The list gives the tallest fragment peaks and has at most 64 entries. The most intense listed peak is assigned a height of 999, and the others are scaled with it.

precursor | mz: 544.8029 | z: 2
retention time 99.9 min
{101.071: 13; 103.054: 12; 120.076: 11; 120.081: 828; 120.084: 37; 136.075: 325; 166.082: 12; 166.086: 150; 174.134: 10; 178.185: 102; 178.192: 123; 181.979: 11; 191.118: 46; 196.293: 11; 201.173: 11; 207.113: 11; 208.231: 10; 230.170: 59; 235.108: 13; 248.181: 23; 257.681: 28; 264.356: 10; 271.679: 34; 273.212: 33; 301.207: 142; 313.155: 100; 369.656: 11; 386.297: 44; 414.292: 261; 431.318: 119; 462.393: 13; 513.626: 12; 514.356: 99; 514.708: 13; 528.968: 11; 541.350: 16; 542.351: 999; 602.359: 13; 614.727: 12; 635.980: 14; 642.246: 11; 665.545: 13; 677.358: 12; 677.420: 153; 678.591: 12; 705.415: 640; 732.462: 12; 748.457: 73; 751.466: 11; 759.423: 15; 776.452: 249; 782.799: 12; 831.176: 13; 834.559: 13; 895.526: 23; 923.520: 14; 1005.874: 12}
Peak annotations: 101.07 -> Q immonium, 120.08 -> F immonium, 136.08 -> Y immonium, 166.09 -> y1, 207.11 -> YA-28 internal, 230.17 -> intact tag, 235.11 -> YA internal, 273.21 -> a1, 301.21 -> b1, 313.16 -> y2, 386.30 -> a2, 414.29 -> b2, 514.36 -> a3, 542.35 -> b3, 677.42 -> a4, 705.42 -> b4, 748.46 -> a5, 759.42 -> b5-17, 776.45 -> b5, 895.53 -> a6, 923.52 -> b6
Proposed peptide: (tmt)-ALQYAFF [almost certain, 98%]
Molecular formula: C52[13C]4H78N9[15N]O12; Precursor error: +0.7 ppm; Bonds covered: 6 of 6; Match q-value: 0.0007; Source protein: Peroxisomal bifunctional enzyme (EHHADH, Q08426); Residues: 267-273; Protein's organism: Homo sapiens; Observed mass: 1087.591 Da; Cleavage: one end was not made by the enzyme

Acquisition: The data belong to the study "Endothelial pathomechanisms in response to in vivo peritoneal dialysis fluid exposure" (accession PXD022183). This one is from Homo sapiens. The proteins had been digested by trypsin. MS/MS on Q Exactive, fragmentation by HCD.